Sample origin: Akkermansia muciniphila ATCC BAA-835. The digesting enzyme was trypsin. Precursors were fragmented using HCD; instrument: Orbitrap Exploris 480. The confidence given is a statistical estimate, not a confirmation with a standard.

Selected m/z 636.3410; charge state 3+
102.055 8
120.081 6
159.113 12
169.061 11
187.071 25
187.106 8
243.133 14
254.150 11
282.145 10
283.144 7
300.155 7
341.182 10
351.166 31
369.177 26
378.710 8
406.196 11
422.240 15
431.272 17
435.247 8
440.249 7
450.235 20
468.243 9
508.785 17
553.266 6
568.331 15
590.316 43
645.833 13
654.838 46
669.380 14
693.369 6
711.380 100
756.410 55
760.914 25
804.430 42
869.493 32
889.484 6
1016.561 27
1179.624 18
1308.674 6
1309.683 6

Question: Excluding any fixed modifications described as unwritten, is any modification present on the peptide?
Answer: The answer is no.

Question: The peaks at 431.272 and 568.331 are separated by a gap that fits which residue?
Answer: Delta = 137.059; match: histidine (H) (residue mass 137.059).

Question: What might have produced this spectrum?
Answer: EGLSVLEYFISTHGARK
Confidence: 0.99

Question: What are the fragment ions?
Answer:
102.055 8 a1
120.081 6 imm. F
159.113 12 int(SV-CO)
169.061 11 b2-H2O
187.071 25 b2
187.106 8 int(SV)
243.133 14 int(LE)
254.150 11 ?
282.145 10 b3-H2O
283.144 7 ?
300.155 7 b3
341.182 10 ?
351.166 31 ?
369.177 26 b4-H2O
378.710 8 y7(2+)
406.196 11 int(LEY)
422.240 15 ?
431.272 17 y4
435.247 8 y8(2+)
440.249 7 ?
450.235 20 ?
468.243 9 b5-H2O
508.785 17 y9(2+)
553.266 6 int(LEYF)
568.331 15 y5
590.316 43 y10(2+)
645.833 13 y11-H2O(2+)
654.838 46 y11(2+)
669.380 14 y6
693.369 6 ?
711.380 100 y12(2+)
756.410 55 y7
760.914 25 y13(2+)
804.430 42 y14(2+)
869.493 32 y8
889.484 6 y16(2+)
1016.561 27 y9
1179.624 18 y10
1308.674 6 y11
1309.683 6 y11+i

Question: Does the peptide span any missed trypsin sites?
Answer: Missed cleavages: 1; C-terminal to R16.